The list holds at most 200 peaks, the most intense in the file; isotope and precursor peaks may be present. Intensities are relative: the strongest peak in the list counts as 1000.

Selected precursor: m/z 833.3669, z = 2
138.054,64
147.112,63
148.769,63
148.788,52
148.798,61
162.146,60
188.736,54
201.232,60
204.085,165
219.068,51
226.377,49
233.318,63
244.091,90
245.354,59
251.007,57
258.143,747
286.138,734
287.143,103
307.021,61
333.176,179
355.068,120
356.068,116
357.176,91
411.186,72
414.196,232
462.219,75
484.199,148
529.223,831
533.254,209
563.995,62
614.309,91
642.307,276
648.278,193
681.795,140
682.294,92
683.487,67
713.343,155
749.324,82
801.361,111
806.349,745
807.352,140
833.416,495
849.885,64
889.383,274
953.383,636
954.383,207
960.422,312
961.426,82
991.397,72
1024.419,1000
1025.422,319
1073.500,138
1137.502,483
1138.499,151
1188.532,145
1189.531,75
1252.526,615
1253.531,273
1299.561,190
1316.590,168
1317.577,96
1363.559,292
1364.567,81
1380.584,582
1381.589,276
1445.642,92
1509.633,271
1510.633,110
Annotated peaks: 147.11 (y1 +K), 333.18 (y3 +GE), 462.22 (y4 +E), 533.25 (y5 +A), 648.28 (y6 +D), 749.32 (y7 +T), 806.35 (y8 +G), 953.38 (y9 +M(ox)), 1024.42 (y10 +A), 1137.50 (y11 +L), 1252.53 (y12 +D), 1380.58 (y13 +Q), 1509.63 (y14 +E), 286.14 (b2 +(cam)-VE), 414.20 (b3 +Q), 529.22 (b4 +D), 642.31 (b5 +L), 713.34 (b6 +A), 889.38 (y9-CH4SO), 960.42 (y10-CH4SO), 1073.50 (y11-CH4SO), 1188.53 (y12-CH4SO), 1316.59 (y13-CH4SO), 1363.56 (y13-NH3), 681.80 (y13-H2O++), 258.14 (a2), 614.31 (a5), 801.36 (parent-CH4SO++), 244.09 (internal QD), 357.18 (internal QDL), 287.14 (b2 13C), 682.29 (y13-H2O++ 13C), 807.35 (y8 13C), 954.38 (y9 13C), 961.43 (y10-CH4SO 13C), 1025.42 (y10 13C), 1138.50 (y11 13C), 1189.53 (y12-CH4SO 13C), 1253.53 (y12 13C), 1364.57 (y13-NH3 13C), 1381.59 (y13 13C), 1510.63 (y14 13C)
First choice: (cam)-VEQDLAM(ox)GTDAEGEK [85%]; else something unlisted [15%]
Modified residues: carbamidomethylation on the N-terminus and oxidation on M7
Calculated monoisotopic mass: 1664.7199 Da
Error: -0.4 ppm
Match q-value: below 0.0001
Protein's organism: Homo sapiens

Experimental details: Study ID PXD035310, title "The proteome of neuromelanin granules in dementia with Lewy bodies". The specimen is from Homo sapiens. Digest: trypsin. Instrument = Orbitrap Fusion Lumos; fragmentation = HCD.